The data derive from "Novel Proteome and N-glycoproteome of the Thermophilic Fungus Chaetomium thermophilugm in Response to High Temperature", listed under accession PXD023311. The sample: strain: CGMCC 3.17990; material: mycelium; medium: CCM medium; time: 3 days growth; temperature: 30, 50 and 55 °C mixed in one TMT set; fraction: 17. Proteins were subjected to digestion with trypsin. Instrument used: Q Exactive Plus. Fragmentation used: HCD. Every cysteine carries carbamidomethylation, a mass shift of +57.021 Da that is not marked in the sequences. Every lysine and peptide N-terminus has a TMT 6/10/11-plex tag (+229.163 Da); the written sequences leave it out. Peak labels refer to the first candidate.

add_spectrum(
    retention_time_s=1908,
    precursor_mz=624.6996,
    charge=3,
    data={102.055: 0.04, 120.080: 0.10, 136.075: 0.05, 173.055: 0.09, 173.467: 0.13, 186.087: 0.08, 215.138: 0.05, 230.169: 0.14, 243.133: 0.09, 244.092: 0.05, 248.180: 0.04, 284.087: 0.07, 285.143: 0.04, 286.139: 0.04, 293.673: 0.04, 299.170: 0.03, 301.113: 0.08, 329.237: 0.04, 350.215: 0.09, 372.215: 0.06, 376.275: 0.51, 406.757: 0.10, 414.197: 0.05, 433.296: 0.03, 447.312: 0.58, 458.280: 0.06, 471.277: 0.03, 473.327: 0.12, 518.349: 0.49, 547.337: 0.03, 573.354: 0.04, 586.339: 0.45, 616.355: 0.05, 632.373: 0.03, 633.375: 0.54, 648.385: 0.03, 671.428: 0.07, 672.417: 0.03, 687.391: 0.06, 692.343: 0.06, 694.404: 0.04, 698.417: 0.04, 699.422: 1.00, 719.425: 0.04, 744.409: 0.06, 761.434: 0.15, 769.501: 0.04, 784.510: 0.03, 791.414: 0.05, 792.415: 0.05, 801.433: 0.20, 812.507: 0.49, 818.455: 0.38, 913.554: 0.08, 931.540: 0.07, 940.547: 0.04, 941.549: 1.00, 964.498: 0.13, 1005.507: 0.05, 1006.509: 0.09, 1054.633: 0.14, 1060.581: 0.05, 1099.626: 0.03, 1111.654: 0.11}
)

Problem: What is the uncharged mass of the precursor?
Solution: The neutral mass is 1871.077 Da, from (m/z − 1.00728) × 3.

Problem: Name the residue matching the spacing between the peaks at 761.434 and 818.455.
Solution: The spacing comes out at 57.021. That corresponds to glycine (G), residue mass 57.021.

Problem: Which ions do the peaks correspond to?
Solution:
y1: 376.275
y2: 447.312
y3: 518.349
y4: 633.375
y5: 761.434
y6: 818.455
y7: 931.540
y8: 1060.581
b1: 329.237
b2: 458.280
b3: 586.339
b4: 699.422
b5: 812.507
b6: 941.549
b7: 1054.633
b8: 1111.654
y4-NH3: 616.355
y5-NH3: 744.409
y5-H2O 2+: 372.215
y6-NH3: 801.433
a4: 671.428
a5: 784.510
a6: 913.554
internal GQ: 186.087
internal IE-CO: 215.138
internal IE: 243.133
internal QD: 244.092
internal LGQ: 299.170
internal GQD: 301.113
internal LGQD: 414.197
imm E: 102.055
intact tag: 230.169

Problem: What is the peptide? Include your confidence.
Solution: VQ(deam)QLIELGQDAAK
Posterior probability: 95%

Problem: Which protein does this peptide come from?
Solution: 2-methylcitrate dehydratase-like protein (CTHT_0013170, G0S1D1, Chaetomium thermophilum), residues 532 to 544.

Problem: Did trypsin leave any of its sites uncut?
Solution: None present.

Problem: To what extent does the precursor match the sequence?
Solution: Calculated m/z: 624.6996; error: 0.0 ppm.